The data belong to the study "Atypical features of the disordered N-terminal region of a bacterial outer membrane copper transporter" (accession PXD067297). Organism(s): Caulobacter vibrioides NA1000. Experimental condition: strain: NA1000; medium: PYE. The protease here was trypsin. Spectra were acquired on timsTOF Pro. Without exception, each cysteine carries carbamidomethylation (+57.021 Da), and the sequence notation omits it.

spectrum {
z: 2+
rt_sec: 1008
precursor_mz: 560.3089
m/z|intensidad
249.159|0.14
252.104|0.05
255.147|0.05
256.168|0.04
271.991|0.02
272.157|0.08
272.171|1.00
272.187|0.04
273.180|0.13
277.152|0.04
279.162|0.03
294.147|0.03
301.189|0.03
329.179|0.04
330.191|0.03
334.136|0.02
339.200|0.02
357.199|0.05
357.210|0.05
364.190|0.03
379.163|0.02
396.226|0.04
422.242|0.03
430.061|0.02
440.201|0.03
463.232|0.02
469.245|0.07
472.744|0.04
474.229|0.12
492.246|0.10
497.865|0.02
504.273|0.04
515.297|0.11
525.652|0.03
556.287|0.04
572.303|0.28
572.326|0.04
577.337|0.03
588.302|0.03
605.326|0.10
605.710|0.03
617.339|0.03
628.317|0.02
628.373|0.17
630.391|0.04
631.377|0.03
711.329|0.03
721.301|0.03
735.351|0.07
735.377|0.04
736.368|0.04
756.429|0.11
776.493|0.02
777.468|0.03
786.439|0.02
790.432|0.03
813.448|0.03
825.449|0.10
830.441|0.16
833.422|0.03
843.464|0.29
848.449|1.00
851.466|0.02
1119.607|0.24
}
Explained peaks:
272.17: y2 +PR
515.30: y4 +KD
628.37: y5 +I
756.43: y6 +Q
843.46: y7 +S
422.24: y7(2+)
277.15: b2 +LY
364.19: b3 +S
492.25: b4 +Q
605.33: b5 +I
848.45: b7 +KD
255.15: y2-NH3
825.45: y7-H2O
474.23: b4-H2O
588.30: b5-NH3
830.44: b7-H2O
249.16: a2
1119.61: parent
329.18: int. SQI
357.21: int. IKD
Top candidate: LYSQIKDPR, firm, 99%
Modifications: none | Error: -4.6 ppm | Explained intensity: 68% | Bonds covered: 5 of 8 | Protein match: FAD-dependent dehydrogenase (CCNA_01490, A0A0H3C7H0) | Taxon: Caulobacter vibrioides | Measured neutral mass: 1118.603 Da